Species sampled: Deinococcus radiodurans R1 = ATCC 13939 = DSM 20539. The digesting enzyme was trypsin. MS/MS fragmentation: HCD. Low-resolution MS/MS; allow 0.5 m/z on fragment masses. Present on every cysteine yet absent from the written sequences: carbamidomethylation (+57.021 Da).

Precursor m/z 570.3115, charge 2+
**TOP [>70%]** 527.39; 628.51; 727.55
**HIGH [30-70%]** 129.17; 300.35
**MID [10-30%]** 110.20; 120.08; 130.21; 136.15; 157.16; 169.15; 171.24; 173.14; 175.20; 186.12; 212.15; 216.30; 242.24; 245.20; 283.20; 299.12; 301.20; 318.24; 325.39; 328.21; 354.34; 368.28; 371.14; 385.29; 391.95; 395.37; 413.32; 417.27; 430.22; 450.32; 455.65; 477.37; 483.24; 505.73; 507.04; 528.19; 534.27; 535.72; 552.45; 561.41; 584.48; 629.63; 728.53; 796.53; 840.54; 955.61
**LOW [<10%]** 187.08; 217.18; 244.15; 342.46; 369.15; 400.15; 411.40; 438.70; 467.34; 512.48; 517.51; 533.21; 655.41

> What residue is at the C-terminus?
Arginine (R).

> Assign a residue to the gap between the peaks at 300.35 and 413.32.
Measured gap 112.97 versus residue mass 113.08: a match to leucine or isoleucine (L/I).

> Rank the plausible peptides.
{"ANNLVTPPTGR": "confident"}

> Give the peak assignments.
y1 at 175.20, y4 at 430.22, y5 at 527.39, y6 at 628.51, y7 at 727.55, y8 at 840.54, b2 at 186.12, b3 at 300.35, b4 at 413.32, b5 at 512.48, y1-H2O at 157.16, b2-NH3 at 169.15, b3-NH3 at 283.20, b4-H2O at 395.37, a4 at 385.29, parent-H2O 2+ at 561.41, y6 iso1 at 629.63, y7 iso1 at 728.53

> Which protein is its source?
Transcription termination factor Rho (rho, P52153), residues 281 to 291.

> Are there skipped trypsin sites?
The peptide contains none.